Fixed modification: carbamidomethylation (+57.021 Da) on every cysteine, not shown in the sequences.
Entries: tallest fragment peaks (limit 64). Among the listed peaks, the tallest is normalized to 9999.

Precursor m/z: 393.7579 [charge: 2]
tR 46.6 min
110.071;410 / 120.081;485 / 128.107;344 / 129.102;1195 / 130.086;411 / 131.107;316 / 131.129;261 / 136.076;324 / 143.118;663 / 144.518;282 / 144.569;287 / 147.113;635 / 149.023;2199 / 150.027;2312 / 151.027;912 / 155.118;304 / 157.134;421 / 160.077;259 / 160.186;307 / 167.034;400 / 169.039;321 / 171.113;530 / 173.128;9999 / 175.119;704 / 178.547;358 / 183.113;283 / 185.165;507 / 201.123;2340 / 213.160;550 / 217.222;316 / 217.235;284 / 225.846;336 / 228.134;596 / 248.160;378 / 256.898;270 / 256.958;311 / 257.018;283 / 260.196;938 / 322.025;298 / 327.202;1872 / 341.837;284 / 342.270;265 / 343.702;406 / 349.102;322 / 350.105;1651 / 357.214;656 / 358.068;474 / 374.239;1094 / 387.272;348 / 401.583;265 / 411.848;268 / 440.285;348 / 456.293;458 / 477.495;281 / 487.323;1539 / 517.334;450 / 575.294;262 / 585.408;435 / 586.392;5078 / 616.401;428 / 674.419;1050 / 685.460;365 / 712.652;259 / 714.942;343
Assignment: TVVLNLK, probability 99%
Formula: C36H67N9O10
Monoisotopic mass: 785.5011 Da
Share of listed intensity explained: 55%
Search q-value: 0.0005
Protein: Alanine--tRNA ligase (ALA1, A0A0F7SI79)
Residues: 871-877
Taxon: Phaffia rhodozyma
Measured neutral mass: 785.501 Da
Peak assignments: 129.102 [y1-H2O], 130.086 [y1-NH3], 147.113 [y1], 173.128 [a2], 183.113 [b2-H2O], 185.165 [internal VL-CO], 201.123 [b2], 213.160 [internal VL], 228.134 [internal LN], 260.196 [y2], 327.202 [internal VLN], 357.214 [y3-NH3], 374.239 [y3], 440.285 [internal VLNL], 487.323 [y4], 586.392 [y5], 685.460 [y6]

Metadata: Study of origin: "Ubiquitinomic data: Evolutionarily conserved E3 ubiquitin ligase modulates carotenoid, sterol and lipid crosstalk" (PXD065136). The sample originates from Phaffia rhodozyma. Recorded for this sample: strain: CBS 6938; material: cells; time: 12 h culture; extract: K-ε-GG ubiquitin remnant peptide enrichment. The proteins underwent trypsin digestion. Measured on Q Exactive HF-X (HCD).